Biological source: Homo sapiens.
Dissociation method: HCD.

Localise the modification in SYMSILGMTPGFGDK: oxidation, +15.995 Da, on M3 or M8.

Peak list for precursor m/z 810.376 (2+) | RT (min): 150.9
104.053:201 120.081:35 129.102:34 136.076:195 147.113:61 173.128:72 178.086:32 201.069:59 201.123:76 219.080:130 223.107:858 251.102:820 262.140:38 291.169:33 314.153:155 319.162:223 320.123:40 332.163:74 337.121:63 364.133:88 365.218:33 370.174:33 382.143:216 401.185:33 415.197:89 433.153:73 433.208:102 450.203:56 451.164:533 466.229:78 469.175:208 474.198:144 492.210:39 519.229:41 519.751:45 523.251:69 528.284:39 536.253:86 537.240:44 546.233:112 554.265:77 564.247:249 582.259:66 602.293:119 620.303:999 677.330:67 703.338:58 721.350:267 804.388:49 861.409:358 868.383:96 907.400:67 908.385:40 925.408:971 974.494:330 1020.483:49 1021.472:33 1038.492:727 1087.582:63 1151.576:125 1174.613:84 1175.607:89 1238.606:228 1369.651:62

Ion(s) y9 at 925.408, y10 at 1038.492 and y12 at 1238.606: match for M8, no match for M3. The peptide is SYMSILGM[+15.9949]TPGFGDK; the site is M8.

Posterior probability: 99%
Peak annotations:
y1 147.11
y2 262.14
y3 319.16
y4 466.23
y5 523.25
y6 620.30
y7 721.35
y8 868.38
y9 925.41
y10 1038.49
y10(2+) 519.75
y11 1151.58
y12 1238.61
y13 1369.65
b2 251.10
b3 382.14
b4 469.18
b5 582.26
y1-H2O 129.10
y6-H2O 602.29
y7-H2O 703.34
y8-CH4SO 804.39
y9-CH4SO 861.41
y9-H2O 907.40
y9-NH3 908.39
y10-CH4SO 974.49
y10-H2O 1020.48
y10-NH3 1021.47
y11-CH4SO 1087.58
y12-CH4SO 1174.61
b3-H2O 364.13
b4-H2O 451.16
b5-H2O 564.25
b6-H2O 677.33
a2 223.11
a5 554.27
internal SI-CO 173.13
internal MS-H2O 201.07
internal SI 201.12
internal MS 219.08
internal MSI-H2O 314.15
internal FGD 320.12
internal MSI 332.16
internal PGFGD 474.20
imm M 104.05
imm F 120.08
imm Y 136.08
y12-CH4SO isotope 1175.61